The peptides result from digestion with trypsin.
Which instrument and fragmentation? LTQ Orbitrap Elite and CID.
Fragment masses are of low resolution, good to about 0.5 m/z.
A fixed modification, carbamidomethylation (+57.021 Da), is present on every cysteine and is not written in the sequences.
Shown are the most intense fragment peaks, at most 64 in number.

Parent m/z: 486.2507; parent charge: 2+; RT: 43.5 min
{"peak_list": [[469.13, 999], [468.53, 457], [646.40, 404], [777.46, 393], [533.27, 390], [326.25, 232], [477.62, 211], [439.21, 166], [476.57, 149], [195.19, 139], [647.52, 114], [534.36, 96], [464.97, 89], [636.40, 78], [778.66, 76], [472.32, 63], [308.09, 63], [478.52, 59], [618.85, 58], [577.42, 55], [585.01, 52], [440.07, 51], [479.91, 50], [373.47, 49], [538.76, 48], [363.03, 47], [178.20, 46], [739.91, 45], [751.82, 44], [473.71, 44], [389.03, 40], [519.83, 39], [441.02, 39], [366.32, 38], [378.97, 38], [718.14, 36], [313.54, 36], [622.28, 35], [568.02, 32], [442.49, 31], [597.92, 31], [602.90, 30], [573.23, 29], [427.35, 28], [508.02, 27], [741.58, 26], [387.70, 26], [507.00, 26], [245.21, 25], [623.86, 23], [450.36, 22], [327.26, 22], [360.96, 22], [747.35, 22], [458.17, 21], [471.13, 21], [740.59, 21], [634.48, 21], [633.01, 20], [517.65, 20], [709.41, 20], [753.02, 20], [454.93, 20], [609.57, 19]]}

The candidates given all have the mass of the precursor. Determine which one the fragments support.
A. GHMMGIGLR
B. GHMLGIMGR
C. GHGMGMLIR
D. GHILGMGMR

Option B. Matches among the b and y ions: 6 for A, 12 for B, 6 for C and 8 for D.

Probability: 0.99
Peak annotations:
195.19  b2
308.09  b3-H2O
326.25  b3
439.21  b4
440.07  b4 isotope
477.62  precursor-H2O^2
533.27  y5
534.36  y5 isotope
646.40  y6
647.52  y6 isotope
777.46  y7